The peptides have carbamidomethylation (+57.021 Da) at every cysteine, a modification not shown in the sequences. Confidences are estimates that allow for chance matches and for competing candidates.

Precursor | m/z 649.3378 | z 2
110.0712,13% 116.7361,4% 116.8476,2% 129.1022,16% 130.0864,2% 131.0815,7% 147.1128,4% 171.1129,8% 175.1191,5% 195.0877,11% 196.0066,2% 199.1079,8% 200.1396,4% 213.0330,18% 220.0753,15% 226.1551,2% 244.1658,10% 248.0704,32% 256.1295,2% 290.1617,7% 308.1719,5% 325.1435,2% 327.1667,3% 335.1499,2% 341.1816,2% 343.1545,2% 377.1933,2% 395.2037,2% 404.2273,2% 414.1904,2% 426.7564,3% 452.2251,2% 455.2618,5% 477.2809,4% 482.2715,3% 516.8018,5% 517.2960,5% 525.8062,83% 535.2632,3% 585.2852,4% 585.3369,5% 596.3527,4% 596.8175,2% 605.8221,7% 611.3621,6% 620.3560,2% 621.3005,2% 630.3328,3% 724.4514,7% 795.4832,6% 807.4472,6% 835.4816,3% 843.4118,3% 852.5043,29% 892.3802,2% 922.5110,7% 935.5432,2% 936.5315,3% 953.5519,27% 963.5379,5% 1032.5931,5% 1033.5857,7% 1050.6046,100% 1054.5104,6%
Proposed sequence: SCPTGAIRPNPK (confidence 0.99)
Formula: C54H92N18O17S
Theoretical neutral mass: 1296.6609 Da
Precursor error: +0.1 ppm
Matched intensity: 76%
Assignments: {"y1": 147.1128, "y2": 244.1658, "y4": 455.2618, "y5": 611.3621, "y6": 724.4514, "y7": 795.4832, "y8": 852.5043, "y8(2+)": 426.7564, "y9": 953.5519, "y9(2+)": 477.2809, "y10": 1050.6046, "y10(2+)": 525.8062, "y11(2+)": 605.8221, "b2": 248.0704, "b8": 843.4118, "b10": 1054.5104, "y1-18": 129.1022, "y1-17": 130.0864, "y2-18": 226.1551, "y3-17": 341.1816, "y8-17": 835.4816, "y9-18": 935.5432, "y9-17": 936.5315, "y10-18": 1032.5931, "y10-17": 1033.5857, "y10-18(2+)": 516.8018, "y10-17(2+)": 517.2960, "y11-18(2+)": 596.8175, "a2": 220.0753, "internal PT-28": 171.1129, "internal PT": 199.1079, "internal PTG": 256.1295, "internal PTGA": 327.1667, "internal PTGAIR": 596.3527}

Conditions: Protein cleavage by trypsin. MS2 spectra: HCD, acquired on Orbitrap Exploris 480.